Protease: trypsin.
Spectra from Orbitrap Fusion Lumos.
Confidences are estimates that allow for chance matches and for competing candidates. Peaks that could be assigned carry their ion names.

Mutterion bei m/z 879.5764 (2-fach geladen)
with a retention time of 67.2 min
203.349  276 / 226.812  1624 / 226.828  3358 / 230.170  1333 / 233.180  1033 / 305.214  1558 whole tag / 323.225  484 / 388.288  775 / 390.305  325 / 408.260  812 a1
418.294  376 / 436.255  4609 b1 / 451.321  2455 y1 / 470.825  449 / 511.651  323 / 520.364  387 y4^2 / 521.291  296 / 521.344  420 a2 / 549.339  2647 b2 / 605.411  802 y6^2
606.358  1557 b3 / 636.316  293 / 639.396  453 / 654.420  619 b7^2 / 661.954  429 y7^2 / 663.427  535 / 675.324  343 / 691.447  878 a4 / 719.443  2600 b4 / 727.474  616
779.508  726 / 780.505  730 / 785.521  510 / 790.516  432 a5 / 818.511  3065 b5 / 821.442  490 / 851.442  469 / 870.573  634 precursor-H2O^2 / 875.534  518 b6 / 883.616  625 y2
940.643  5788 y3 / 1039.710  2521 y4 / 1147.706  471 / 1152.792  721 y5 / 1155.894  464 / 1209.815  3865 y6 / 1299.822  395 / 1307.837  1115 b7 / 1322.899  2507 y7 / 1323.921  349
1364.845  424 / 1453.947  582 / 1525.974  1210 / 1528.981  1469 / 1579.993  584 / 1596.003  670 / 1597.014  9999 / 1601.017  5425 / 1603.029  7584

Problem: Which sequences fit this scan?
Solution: [TMTpro]-MIGLVGK[TMTpro]K[TMTpro] (prob. 99%)

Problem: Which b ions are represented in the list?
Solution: b1, b2, b3, b4, b5, b6 and b7.

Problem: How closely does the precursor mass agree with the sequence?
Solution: The theoretical value, m/z 879.5782, yields a relative error of -2.1 ppm.